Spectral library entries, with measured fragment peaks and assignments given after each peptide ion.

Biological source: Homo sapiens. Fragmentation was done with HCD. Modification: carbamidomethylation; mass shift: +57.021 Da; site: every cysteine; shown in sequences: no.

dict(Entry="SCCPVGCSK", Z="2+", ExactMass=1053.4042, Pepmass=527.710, masses=[102.055,105.066,110.071,112.075,115.087,129.065,129.102,130.086,131.081,133.043,143.082,147.113,162.158,169.132,171.115,173.092,178.064,183.755,185.093,196.006,199.108,208.072,213.033,214.084,216.099,216.134,220.075,226.082,233.690,234.145,242.186,244.165,248.070,251.148,260.197,265.097,272.123,287.879,311.171,316.167,317.092,321.068,324.163,329.181,357.158,383.203,391.235,394.174,397.201,404.177,408.101,414.181,439.745,440.245,443.090,443.923,446.753,447.252,451.197,453.742,455.759,462.748,484.194,491.277,491.778,501.204,517.793,518.287,540.313,550.263,553.356,562.758,574.210,629.305,631.325,647.318,652.427,656.328,700.337,781.461,789.334,790.320,793.397,807.350,893.489,906.470,907.486,910.515,924.493], heights=[2,50,4,1,17,2,21,10,9,55,20,20,2,2,2,2,2,2,2,2,2,2,18,2,4,3,12,6,2,8,2,2,43,2,4,10,2,2,3,2,25,3,7,2,8,2,3,8,3,11,9,4,2,3,2,2,3,3,37,7,8,3,3,12,12,2,4,10,4,11,3,2,2,3,2,100,7,6,3,10,7,12,11,46,2,10,2,11,3], assignment=["","","","","","","y1-H2O","y1-NH3","","C(cam) immonium","","y1","","","","","","","","","","","","","","y2-H2O","a2","","","y2","","","b2","","","","","","","","","internal-CC","y6 2+","","internal-CPV","","","y3","","y7 2+","b3","internal-CPVG","","","","","","","y4","","","","y8 2+","","","","","","","y5","","","","y6-H2O","","y6","","","","","y7-H2O","y7-NH3","","y7","","","","",""])
Probability: 99%

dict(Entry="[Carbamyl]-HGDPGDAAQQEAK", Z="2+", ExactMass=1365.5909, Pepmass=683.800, masses=[110.071,115.205,129.102,130.086,134.182,136.050,136.075,147.113,153.077,158.092,164.045,175.118,181.071,181.095,195.087,214.163,218.149,221.067,238.092,258.109,258.140,264.108,264.946,276.157,292.104,310.113,336.052,336.092,341.147,353.120,359.027,359.690,385.218,456.721,465.729,475.250,484.842,498.776,507.744,508.249,516.241,523.224,530.249,538.269,540.241,555.359,579.213,583.331,586.283,594.709,601.817,603.311,605.195,653.282,653.776,662.297,666.280,673.176,674.346,674.845,675.275,675.350,676.222,745.375,746.389,747.269,797.339,860.398,868.384,917.429,925.770,996.465,1014.482,1129.494,1186.533], heights=[32,2,23,9,2,2,7,16,19,3,2,14,20,2,12,2,17,8,4,3,2,15,2,2,10,42,3,92,3,14,3,10,2,4,53,9,2,2,4,4,8,2,2,2,3,3,3,3,2,4,2,5,10,3,3,56,5,3,8,9,11,30,2,18,3,3,7,4,3,12,2,3,100,3,15], assignment=["H immonium","","y1-H2O","y1-NH3","","","","y1","a1","","","","b1","","","","y2","","b2","internal-DAA","","","","","","","","","internal-PGDA","b3","","","","","","y4","","","y10 2+","y10 2+ 13C","","","","","internal-PGDAAQ","","","","y5-NH3","","","y5","","","","","","","y6","","","","","y7","","","","","","y9","","y10-H2O","y10","","y12"])
Probability: 99%

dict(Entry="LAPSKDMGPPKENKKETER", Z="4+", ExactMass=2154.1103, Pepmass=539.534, masses=[101.071,102.055,110.071,115.087,129.102,130.050,136.076,137.116,147.076,147.112,155.081,155.127,157.097,157.133,159.112,167.055,173.092,175.119,181.139,185.092,185.128,187.107,216.134,223.107,223.155,228.134,233.092,249.097,251.102,251.149,299.061,300.062,301.059,312.177,332.156,355.667,379.187,405.207,413.711,417.034,418.033,428.214,431.216,452.581,453.248,457.731,486.750,489.248,489.499,493.504,493.755,496.299,496.638,498.241,500.318,501.975,506.105,507.262,511.258,511.513,515.267,530.265,531.767,534.249,534.946,535.260,535.301,535.786,536.682,549.357,581.307,596.306,599.287,615.359,616.355,619.645,625.315,629.840,651.995,653.324,657.670,662.347,676.382,678.366,681.345,688.411,706.878,710.324,723.402,727.344,733.898,772.396,772.898,826.413,828.537,829.909,893.957,913.440,914.449,937.474], heights=[12,14,24,8,100,6,39,46,8,6,7,8,8,59,7,6,7,33,8,9,26,6,10,12,11,8,9,6,17,10,16,18,28,43,8,6,8,10,9,6,11,10,6,7,6,7,10,9,6,71,73,7,11,9,7,9,7,7,8,5,12,6,5,15,12,5,5,6,6,7,6,19,24,23,5,5,26,24,8,9,56,13,20,17,9,17,20,7,5,19,6,16,19,9,15,26,8,6,6,11], assignment=["","E immonium","","","","","","","","","","","","a2","","","","y1","","","b2","","","","","","","","","","","","","","","","","y3","","","","internal-PSKD","","y11 3+","","","","","","y17 4+","y17 4+ 13C","","","","","","","","","","y13 3+","","","y4","","","","","","","","y15 3+","","","","","y16 3+","y10 2+","","","y17 3+","y5","","y11 2+","y18 3+","","y12 2+","","","","","y13 2+","y13 2+ 13C","","","y14 2+","y15 2+","","","y16 2+"])
Probability: 99%

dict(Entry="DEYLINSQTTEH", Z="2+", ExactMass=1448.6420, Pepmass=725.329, masses=[101.071,102.055,110.072,120.081,129.103,130.050,130.086,136.076,143.118,147.113,156.077,159.076,161.091,181.061,183.077,187.107,189.087,199.072,199.179,200.104,211.107,213.087,216.098,217.083,228.135,229.120,230.114,235.120,237.124,239.114,240.097,241.082,244.094,245.077,249.160,257.125,258.109,258.145,265.118,267.109,270.119,276.157,277.155,285.119,294.182,328.161,363.119,365.219,369.140,375.225,380.146,386.167,408.088,408.141,417.160,435.257,440.182,480.244,485.208,487.214,516.741,521.226,541.752,542.202,551.283,598.248,615.284,616.300,617.827,622.325,643.268,656.624,686.315,696.297,702.307,703.294,703.396,712.312,713.676,719.328,735.400,798.339,799.323,816.352,864.436,911.418,912.403,929.432,957.424,966.949,970.399,975.471,987.409,992.480,993.443,1042.523,1121.534,1205.572,1233.545,1235.502], heights=[10,10,24,8,27,3,12,74,3,22,32,3,4,3,12,4,8,4,8,16,3,3,8,23,3,3,3,3,14,4,8,9,3,94,20,4,9,10,3,3,3,3,22,4,4,7,4,3,9,3,4,14,3,100,3,7,3,9,8,14,3,30,4,10,10,4,3,11,4,14,4,3,3,4,22,4,8,3,7,4,8,7,12,61,10,4,10,56,4,3,7,4,7,4,3,20,8,3,3,3], assignment=["Q immonium","E immonium","H immonium","","","","","Y immonium","","","y1","","","","","","","","","","","","internal-SQ","a2","internal-IN","","internal-QT","","","","","","","b2","internal-YL-CO","","","","","y2-H2O","","","internal-YL","y2","","","","","","","a3","y3","","b3","","","","","","y4","","b4","","","","y5-NH3","y5","b5-H2O","","","","","","","y6","","","","","","","y7-H2O","y7-NH3","y7","","y8-H2O","y8-NH3","y8","","","","","","","","y9","","y10","",""])
Probability: 99%

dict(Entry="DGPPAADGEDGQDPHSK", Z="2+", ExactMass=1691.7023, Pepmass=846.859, masses=[104.389,109.027,111.211,111.714,130.838,133.706,148.567,155.080,155.167,173.043,174.567,195.133,231.768,234.146,266.149,270.108,305.536,345.325,371.206,438.195,450.241,452.212,468.255,504.416,509.233,562.063,597.671,679.206,681.639,683.594,712.309,738.286,760.832,768.357,826.008,855.709,859.620,883.384,956.342,1018.030,1034.262,1053.405,1069.447,1128.293,1184.472,1208.545,1255.503,1291.796,1326.540,1423.607,1424.588,1626.444], heights=[5,5,5,5,5,6,6,7,6,6,5,6,6,8,7,23,6,7,10,14,8,9,79,5,19,7,6,7,6,6,9,6,100,10,8,9,6,8,8,7,8,20,34,6,36,6,31,6,10,56,29,6], assignment=["","","","","","","","internal-GP","","","","","","y2","internal-PPA","b3","","","y3","b5","y4-H2O","internal-PPAAD","y4","","b6","","","","","","y14 2+","","y15 2+","y7","","","","y8","","","","","y10","","y11","","y12","","y13","y14","",""])
Probability: 99%